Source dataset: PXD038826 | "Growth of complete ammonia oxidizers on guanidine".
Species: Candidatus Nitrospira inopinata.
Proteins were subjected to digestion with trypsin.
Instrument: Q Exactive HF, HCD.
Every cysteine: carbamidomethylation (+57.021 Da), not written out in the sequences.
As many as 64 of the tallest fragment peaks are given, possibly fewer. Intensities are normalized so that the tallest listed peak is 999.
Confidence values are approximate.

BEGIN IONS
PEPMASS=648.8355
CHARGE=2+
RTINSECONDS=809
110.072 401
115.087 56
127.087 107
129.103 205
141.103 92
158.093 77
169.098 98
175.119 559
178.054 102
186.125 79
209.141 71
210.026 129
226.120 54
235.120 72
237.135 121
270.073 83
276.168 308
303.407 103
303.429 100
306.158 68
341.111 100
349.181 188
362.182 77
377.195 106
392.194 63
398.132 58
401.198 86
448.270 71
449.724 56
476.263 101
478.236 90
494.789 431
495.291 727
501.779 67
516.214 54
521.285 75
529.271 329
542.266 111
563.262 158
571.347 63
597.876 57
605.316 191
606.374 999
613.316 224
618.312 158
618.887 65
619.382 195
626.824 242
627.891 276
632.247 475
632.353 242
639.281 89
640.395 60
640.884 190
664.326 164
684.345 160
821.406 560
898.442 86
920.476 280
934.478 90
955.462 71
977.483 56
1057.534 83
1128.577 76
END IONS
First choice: APAHVHYQAFR - 0.99
Modified residues: none; Share of listed intensity explained: 31%
Interpreted peaks: y1 (175.12), y4 (521.29), y5 (684.35), y6 (821.41), y7 (920.48), y8 (1057.53), y8++ (529.27), y9 (1128.58), b2 (169.10), b4 (377.20), b5 (476.26), b6 (613.32), y1-NH3 (158.09), a2 (141.10), a5 (448.27), internal PAH (306.16), H immonium (110.07)